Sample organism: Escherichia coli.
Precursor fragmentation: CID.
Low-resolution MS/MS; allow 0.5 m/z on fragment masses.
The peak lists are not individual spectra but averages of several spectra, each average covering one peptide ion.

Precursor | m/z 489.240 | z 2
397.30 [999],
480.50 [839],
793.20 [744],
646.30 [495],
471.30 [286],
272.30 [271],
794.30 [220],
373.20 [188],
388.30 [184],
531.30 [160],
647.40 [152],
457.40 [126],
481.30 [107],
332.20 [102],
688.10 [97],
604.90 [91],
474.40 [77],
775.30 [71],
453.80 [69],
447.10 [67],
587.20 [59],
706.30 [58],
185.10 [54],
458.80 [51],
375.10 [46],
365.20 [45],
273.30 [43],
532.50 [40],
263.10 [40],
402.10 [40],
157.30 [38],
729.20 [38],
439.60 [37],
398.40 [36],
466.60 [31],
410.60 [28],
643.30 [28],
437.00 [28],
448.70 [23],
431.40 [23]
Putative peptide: AIM(ox)DGTTPR [0.99]
PTMs: oxidation on M3
Formula: C39H68N12O15S
Monoisotopic mass: 976.4648 Da
Intensity explained: 79%
Backbone bonds with an ion: 7 of 8
Source protein: Chaperone protein DnaK (dnaK, P0A6Y8)
Organism: Escherichia coli
Residues whose order the peaks leave open: P8-R9
Annotated peaks: 272.30 y2 +PR, 373.20 y3 +T, 474.40 y4 +T, 531.30 y5 +G, 646.30 y6 +D, 793.20 y7 +M(ox), 397.30 y7++, 453.80 y8++ +I, 185.10 b2 +AI, 332.20 b3 +M(ox), 447.10 b4 +D, 706.30 b7 +GTT, 388.30 y7-H2O++, 587.20 b6-H2O, 688.10 b7-H2O, 480.50 precursor-H2O++, 647.40 y6 isotope, 794.30 y7 isotope